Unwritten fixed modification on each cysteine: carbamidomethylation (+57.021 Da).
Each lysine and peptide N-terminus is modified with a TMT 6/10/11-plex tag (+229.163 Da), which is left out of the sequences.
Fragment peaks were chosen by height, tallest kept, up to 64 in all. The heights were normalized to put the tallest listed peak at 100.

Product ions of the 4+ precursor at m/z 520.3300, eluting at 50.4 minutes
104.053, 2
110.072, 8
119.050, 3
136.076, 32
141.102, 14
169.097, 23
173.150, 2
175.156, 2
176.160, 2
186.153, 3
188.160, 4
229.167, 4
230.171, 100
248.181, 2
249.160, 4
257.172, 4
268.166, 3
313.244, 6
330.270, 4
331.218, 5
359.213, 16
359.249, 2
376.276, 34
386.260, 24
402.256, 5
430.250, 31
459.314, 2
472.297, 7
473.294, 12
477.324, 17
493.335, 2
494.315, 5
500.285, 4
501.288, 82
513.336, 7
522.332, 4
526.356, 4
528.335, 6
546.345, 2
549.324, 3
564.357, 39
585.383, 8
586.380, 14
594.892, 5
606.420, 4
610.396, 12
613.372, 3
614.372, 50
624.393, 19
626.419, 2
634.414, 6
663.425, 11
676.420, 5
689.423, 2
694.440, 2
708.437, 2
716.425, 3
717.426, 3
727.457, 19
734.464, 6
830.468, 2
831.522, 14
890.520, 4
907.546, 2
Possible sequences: {"EAAILYKPAVSTK": "near certain, 99%"}
Mods: only the fixed ones
Molecular formula: C88[13C]12H167N18[15N]3O25
Matched intensity: 79%
Source protein: Titin (Ttn, A2ASS6)
Location: 33725-33737
Ions assigned:
y1 376.276
y2 477.324
y3 564.357
y4 663.425
y5 734.464
y6 831.522
y7(2+) 594.892
y8(2+) 676.420
b1 359.213
b2 430.250
b3 501.288
b4 614.372
b5 727.457
b6 890.520
b7(2+) 624.393
b9(2+) 708.437
y1-NH3 359.249
y2-H2O 459.314
y3-H2O 546.345
y7-NH3(2+) 586.380
a1 331.218
a2 402.256
a3 473.294
PA-CO internal 141.102
PA internal 169.097
PAV internal 268.166
KPA internal 526.356
LYK internal 634.414
YKPA internal 689.423
imm(Y) 136.076
cleaved tag 230.171

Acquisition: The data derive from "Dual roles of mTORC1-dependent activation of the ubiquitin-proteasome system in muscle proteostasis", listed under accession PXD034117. Organism: Mus musculus. Proteomics of mouse muscle with chronic mTORC1 stimulation through muscle-specific Tsc1 deletion, with or without PKB/Akt stimulation, compared with controls. The study tests how mTORC1 drives ubiquitin-proteasome system stimulation and muscle atrophy. The sample: material: skeletal muscle. The digestion used trypsin. Data were collected on Q Exactive HF.